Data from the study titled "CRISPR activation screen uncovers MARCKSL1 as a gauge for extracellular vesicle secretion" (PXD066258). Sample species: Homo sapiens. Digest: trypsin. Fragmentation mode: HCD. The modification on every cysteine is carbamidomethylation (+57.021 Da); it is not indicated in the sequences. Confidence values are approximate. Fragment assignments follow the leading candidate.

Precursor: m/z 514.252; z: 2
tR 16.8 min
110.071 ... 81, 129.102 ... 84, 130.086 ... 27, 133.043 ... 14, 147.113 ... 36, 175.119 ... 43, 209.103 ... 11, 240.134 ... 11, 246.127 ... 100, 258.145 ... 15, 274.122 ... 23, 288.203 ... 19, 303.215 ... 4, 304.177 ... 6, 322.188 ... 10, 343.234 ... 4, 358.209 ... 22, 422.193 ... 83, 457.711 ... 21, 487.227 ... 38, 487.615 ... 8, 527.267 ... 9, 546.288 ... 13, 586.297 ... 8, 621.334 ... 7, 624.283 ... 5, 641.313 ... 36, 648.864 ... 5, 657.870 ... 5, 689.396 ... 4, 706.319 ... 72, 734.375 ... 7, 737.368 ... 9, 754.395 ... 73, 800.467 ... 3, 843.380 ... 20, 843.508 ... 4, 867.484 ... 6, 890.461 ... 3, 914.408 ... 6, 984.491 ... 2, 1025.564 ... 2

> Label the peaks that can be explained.
175.119: y1, 288.203: y2, 546.288: y4, 706.319: y5, 843.380: y6, 422.193: y6^2+, 914.408: y7, 457.711: y7^2+, 322.188: b3, 304.177: b3-H2O, 110.071: H immonium, 133.043: C(cam) immonium

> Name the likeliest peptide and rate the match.
- LAHCEELR, probability 0.99

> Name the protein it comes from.
Eukaryotic translation initiation factor 5B (EIF5B, O60841), residues 850 to 857.

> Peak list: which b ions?
b3.

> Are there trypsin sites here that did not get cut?
Missed cleavages: none.